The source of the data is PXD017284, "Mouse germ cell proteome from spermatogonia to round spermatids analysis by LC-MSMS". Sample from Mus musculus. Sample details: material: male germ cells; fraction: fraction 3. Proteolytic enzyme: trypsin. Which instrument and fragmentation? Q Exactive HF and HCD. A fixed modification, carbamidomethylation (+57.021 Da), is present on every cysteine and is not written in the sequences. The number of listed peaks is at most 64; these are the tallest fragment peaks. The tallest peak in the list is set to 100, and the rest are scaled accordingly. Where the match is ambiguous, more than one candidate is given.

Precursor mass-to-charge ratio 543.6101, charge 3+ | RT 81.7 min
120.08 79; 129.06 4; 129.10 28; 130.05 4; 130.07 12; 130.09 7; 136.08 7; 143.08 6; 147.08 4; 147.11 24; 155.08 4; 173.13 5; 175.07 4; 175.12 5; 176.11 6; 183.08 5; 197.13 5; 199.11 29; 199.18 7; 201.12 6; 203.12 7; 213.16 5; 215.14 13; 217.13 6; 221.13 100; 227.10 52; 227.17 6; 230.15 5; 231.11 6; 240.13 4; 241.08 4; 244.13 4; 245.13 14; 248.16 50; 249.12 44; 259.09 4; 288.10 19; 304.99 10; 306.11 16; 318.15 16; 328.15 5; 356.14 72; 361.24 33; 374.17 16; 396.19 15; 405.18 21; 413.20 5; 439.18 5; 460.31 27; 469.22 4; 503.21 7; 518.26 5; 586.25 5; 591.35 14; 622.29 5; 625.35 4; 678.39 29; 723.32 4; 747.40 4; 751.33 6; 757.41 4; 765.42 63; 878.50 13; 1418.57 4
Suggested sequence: TFFPEEISSMVLTK [confident, 99%]
Formula: C75H117N15O23S; Calculated monoisotopic mass: 1627.8167 Da; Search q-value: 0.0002; Observed mass: 1627.808 Da; Residues the ladder does not order: T1-F2, P4-E6
Assigned peaks:
* 120.08 = immonium F
* 129.10 = y1-H2O
* 130.09 = y1-NH3
* 147.08 = int(SS-CO)
* 147.11 = y1
* 173.13 = int(IS-CO)
* 175.07 = int(SS)
* 197.13 = int(LT-H2O)
* 199.11 = int(PE-CO)
* 201.12 = int(IS)
* 213.16 = int(VL)
* 215.14 = int(LT)
* 217.13 = int(FP-CO)
* 221.13 = a2
* 227.10 = int(PE)
* 230.15 = y2-H2O
* 231.11 = b2-H2O
* 241.08 = int(EE-H2O)
* 245.13 = int(FP)
* 248.16 = y2
* 249.12 = b2
* 259.09 = int(EE)
* 288.10 = int(SSM-H2O)
* 306.11 = int(SSM)
* 318.15 = int(SMV)
* 356.14 = int(PEE)
* 361.24 = y3
* 374.17 = int(FPE)
* 396.19 = b3
* 405.18 = int(SSMV)
* 460.31 = y4
* 469.22 = int(PEEI)
* 503.21 = int(FPEE)
* 591.35 = y5
* 678.39 = y6
* 747.40 = y7-H2O
* 751.33 = b6
* 765.42 = y7
* 878.50 = y8